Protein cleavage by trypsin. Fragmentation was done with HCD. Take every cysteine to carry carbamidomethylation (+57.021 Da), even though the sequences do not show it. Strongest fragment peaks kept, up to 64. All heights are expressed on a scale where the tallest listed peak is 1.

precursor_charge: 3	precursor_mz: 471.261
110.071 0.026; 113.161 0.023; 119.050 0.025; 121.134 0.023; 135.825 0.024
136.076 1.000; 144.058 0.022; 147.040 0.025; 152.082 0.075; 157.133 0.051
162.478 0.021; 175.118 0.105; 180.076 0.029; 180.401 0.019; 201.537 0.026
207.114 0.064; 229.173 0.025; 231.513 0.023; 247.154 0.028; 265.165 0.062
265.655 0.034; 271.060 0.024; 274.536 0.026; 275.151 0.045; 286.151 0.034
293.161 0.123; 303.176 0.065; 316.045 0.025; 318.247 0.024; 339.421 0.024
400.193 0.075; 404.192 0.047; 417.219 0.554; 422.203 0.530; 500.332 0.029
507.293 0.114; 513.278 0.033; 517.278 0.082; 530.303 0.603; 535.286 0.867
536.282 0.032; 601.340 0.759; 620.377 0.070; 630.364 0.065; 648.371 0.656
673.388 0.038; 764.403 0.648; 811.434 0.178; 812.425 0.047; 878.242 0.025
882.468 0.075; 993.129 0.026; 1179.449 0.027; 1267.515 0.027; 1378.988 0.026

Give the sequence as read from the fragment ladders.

The precursor ion (m/z 471.261, charge 3+) has a neutral mass of 1410.761 Da.

y series, reading in from the C-terminus, initial value water plus a proton (19.018):
y1 175.118: +156.100 = R
y2 303.176: +128.058 = Q
y3 417.219: +114.043 = N
y4 530.303: +113.084 = L/I
y5 601.340: +71.037 = A
y6 764.403: +163.063 = Y
From the last y ion up to MH+: 647.37 = a gap (residues unknown)

The b series is read from the N-terminus and starts from a proton (1.007):
b1 180.076: +179.069 = H with the terminal +42.01
b2 293.161: +113.085 = L/I
b3 422.203: +129.042 = E
b4 535.286: +113.083 = L/I
b5 648.371: +113.085 = L/I
b6 811.434: +163.063 = Y
b7 882.468: +71.034 = A

Peptide: [Acetyl]-HLEIIYAINQR | calculated mass: 1410.762 Da. Caveat: nothing in these steps tells L from I.

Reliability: high, 99%
What each peak is:
| m/z | ion |
|---|---|
| 175.118 | y1 |
| 303.176 | y2 |
| 417.219 | y3 |
| 530.303 | y4 |
| 265.655 | y4 2+ |
| 601.340 | y5 |
| 764.403 | y6 |
| 180.076 | b1 |
| 293.161 | b2 |
| 422.203 | b3 |
| 535.286 | b4 |
| 648.371 | b5 |
| 811.434 | b6 |
| 882.468 | b7 |
| 286.151 | y2-NH3 |
| 400.193 | y3-NH3 |
| 513.278 | y4-NH3 |
| 275.151 | b2-H2O |
| 404.192 | b3-H2O |
| 517.278 | b4-H2O |
| 630.364 | b5-H2O |
| 152.082 | a1 |
| 265.165 | a2 |
| 507.293 | a4 |
| 620.377 | a5 |
| 110.071 | H immonium |
| 136.076 | Y immonium |